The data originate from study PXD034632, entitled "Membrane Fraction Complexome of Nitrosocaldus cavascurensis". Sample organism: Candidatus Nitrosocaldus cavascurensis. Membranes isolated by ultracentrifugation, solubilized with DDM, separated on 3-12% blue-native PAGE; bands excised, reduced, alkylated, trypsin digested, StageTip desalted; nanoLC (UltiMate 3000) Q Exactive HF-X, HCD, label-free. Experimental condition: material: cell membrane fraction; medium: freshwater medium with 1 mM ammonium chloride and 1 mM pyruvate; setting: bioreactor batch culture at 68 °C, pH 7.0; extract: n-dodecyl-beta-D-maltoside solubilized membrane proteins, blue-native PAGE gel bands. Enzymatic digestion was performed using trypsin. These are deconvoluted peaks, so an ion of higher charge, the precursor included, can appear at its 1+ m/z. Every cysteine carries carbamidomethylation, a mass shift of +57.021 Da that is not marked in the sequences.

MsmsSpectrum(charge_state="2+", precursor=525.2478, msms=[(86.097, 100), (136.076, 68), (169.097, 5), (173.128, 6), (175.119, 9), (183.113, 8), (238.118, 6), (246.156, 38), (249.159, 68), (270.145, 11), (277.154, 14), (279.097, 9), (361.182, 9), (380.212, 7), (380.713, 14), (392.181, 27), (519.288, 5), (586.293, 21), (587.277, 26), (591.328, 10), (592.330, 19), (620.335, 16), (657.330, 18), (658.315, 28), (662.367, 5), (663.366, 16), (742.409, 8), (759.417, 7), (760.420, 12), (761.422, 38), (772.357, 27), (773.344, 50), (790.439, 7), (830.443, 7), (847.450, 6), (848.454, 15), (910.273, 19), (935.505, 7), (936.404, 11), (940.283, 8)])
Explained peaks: 175.12: y1; 246.16: y2; 361.18: y3; 587.28: y5; 658.32: y6; 773.34: y7; 936.40: y8; 277.15: b2; 392.18: b3; 249.16: a2; 169.10: internal AP; 279.10: internal YD; 86.10: imm. L/I; 136.08: imm. Y
Rank 1: LYDAPEN(+0.98)AR, 99%
Formula: C45H68N12O17; Monoisotopic mass: 1048.4825 Da; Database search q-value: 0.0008; Protein's organism: Candidatus Nitrosocaldus; Measured neutral mass: 1048.481 Da; Residues the ladder does not order: P5-E6